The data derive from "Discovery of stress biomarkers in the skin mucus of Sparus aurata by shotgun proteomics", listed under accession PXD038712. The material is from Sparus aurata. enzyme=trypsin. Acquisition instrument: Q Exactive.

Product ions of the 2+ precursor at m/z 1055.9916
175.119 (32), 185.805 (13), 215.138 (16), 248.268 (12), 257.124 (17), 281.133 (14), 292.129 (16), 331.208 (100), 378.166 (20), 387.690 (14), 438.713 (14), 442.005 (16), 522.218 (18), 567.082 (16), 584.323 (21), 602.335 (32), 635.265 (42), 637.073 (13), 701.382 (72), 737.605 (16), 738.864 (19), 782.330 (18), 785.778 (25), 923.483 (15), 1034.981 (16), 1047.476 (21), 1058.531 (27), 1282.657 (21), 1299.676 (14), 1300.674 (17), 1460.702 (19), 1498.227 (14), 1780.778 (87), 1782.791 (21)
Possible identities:
* (+42.01)-ATYQEFIQQNEDRDGVR (probable)
Modifications: acetylation on the N-terminus | Calculated monoisotopic mass: 2109.9716 Da | Mass error: -1.4 ppm | Matched intensity: 52% | Bonds covered: 6 of 16 | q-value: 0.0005 | Species: Sparus aurata | Measured neutral mass: 2109.969 Da
Assignments:
y1	175.119
y3	331.208
y5	602.335
y12^2	738.864
b3	378.166
b5	635.265
b6	782.330
b14	1780.778
y5-18	584.323
parent-17^2	1047.476
int(QQ)	257.124
int(YQ)	292.129
int(TYQE)	522.218